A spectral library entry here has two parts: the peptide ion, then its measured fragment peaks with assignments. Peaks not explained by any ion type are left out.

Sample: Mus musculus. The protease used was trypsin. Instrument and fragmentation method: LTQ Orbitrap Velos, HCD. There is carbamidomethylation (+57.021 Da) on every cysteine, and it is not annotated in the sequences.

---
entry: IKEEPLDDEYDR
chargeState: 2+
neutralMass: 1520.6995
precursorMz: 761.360
moz: [136.076, 175.118, 242.186, 371.230, 582.254, 697.283, 704.821, 1022.440, 1151.474, 1280.532]
y: [21, 100, 20, 29, 22, 45, 17, 74, 21, 51]
ion: ["imm. Y", "y(1)", "b(2)", "b(3)", "y(4)", "y(5)", "y(11)²⁺", "y(8)", "y(9)", "y(10)"]
Est. probability: 0.99

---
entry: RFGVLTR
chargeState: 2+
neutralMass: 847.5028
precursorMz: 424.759
moz: [112.088, 120.081, 157.109, 158.093, 175.119, 416.246, 460.267, 545.347, 573.350, 692.406]
y: [30, 41, 9, 28, 100, 79, 26, 41, 30, 12]
ion: ["imm. R-NH3", "imm. F", "y(1)-H2O", "y(1)-NH3", "y(1)", "precursor-NH3²⁺", "b(4)", "y(5)", "b(5)", "y(6)"]
Est. probability: 0.99

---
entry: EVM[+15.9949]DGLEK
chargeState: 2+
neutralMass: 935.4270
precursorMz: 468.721
moz: [102.056, 129.103, 130.087, 147.113, 201.124, 211.108, 258.145, 276.154, 320.092, 358.144, 446.261, 530.190, 561.287, 644.326, 708.323]
y: [40, 94, 47, 87, 100, 26, 97, 48, 36, 47, 57, 20, 80, 54, 47]
ion: ["a(1)", "y(1)-H2O", "y(1)-NH3", "y(1)", "a(2)", "b(2)-H2O", "y(2)-H2O", "y(2)", "int M[+15.9949]DG", "b(3)-H2O", "y(4)", "b(5)-H2O", "y(5)", "y(6)-CH4SO", "y(6)"]
Est. probability: 0.99